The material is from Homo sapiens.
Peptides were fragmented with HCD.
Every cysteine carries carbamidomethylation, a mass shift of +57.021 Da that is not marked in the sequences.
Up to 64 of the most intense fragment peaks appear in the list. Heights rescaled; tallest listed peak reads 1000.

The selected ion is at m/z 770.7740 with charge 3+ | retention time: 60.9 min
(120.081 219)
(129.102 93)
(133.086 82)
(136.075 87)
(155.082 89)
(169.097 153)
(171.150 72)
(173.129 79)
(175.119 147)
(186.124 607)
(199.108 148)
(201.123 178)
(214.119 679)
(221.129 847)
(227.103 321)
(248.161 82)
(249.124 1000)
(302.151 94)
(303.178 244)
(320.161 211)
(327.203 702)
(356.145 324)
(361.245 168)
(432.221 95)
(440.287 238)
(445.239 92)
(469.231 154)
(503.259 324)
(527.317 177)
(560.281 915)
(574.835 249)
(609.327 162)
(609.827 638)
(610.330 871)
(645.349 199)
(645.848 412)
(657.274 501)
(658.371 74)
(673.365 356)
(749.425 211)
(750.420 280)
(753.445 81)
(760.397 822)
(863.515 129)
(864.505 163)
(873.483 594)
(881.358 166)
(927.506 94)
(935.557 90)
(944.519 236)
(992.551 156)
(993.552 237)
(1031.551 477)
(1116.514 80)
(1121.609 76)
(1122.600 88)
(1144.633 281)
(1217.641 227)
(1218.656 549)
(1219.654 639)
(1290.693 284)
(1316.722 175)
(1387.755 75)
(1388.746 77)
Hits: {"NVLLSPLSVATALSALSLGAEQR": "very strong"}
Modified residues: none | Elemental formula: C101H176N28O33 | Theoretical neutral mass: 2309.2955 Da | Error: +2.0 ppm | Measured neutral mass: 2309.300 Da | Order not shown by the fragments: N1-V2, P6-V9, T11-A12
Peak annotations: 560.281 -> y5, 760.397 -> y7, 327.203 -> b3, 214.119 -> b2, 186.124 -> a2, 873.483 -> y8, 1031.551 -> y10, 673.365 -> y6, 503.259 -> y4, 1144.633 -> y11, 303.178 -> y2, 440.287 -> b4, 944.519 -> y9, 201.123 -> internal LS, 527.317 -> b5, 1316.722 -> y13, 992.551 -> y20^2+, 175.119 -> y1, 432.221 -> y3, 173.129 -> internal LS-CO, 1388.746 -> y14 M+1, 1387.755 -> y14